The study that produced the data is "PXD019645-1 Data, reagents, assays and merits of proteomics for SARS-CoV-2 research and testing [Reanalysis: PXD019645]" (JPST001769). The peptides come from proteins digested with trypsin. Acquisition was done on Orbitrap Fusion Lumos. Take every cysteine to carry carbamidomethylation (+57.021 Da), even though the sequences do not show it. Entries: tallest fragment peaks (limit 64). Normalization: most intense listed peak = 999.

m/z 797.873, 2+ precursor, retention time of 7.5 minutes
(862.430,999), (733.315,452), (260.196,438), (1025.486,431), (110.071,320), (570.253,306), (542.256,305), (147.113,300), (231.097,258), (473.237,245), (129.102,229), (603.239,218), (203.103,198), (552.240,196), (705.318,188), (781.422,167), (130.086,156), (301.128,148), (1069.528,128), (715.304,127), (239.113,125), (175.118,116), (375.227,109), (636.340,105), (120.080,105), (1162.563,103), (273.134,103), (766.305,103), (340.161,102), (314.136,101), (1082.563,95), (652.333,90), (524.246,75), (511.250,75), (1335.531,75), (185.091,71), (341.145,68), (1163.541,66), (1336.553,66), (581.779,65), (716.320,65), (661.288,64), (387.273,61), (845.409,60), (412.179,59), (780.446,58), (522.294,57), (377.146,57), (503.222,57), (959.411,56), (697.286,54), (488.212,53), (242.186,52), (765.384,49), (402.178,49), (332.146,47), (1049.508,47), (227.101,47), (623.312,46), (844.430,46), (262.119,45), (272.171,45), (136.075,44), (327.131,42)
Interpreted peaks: 110.07 is imm(H); 120.08 is imm(F); 129.10 is y1-H2O; 130.09 is y1-NH3; 136.08 is imm(Y); 147.11 is y1; 203.10 is a2; 227.10 is internal PE; 231.10 is b2; 239.11 is internal TH; 242.19 is y2-H2O; 260.20 is y2; 262.12 is internal NF; 273.13 is internal HY-CO; 301.13 is internal HY; 314.14 is b3-H2O; 332.15 is b3; 340.16 is internal TTH; 341.15 is internal PEN; 375.23 is y3; 377.15 is internal NFD; 402.18 is internal THY; 488.21 is internal PENF; 503.22 is internal TTHY; 522.29 is y4; 542.26 is a5; 552.24 is b5-H2O; 570.25 is b5; 581.78 is y9++; 603.24 is internal PENFD; 636.34 is y5; 705.32 is a6; 715.30 is b6-H2O; 716.32 is internal PENFDL; 733.32 is b6; 765.38 is y6; 844.43 is y7-H2O; 845.41 is y7-NH3; 862.43 is y7; 959.41 is b8; 1025.49 is y8; 1162.56 is y9
Putative peptide: TETTHYPENFDLK (firm, 99%)
Molecular formula: C71H103N17O25 | Calculated monoisotopic mass: 1593.7311 Da | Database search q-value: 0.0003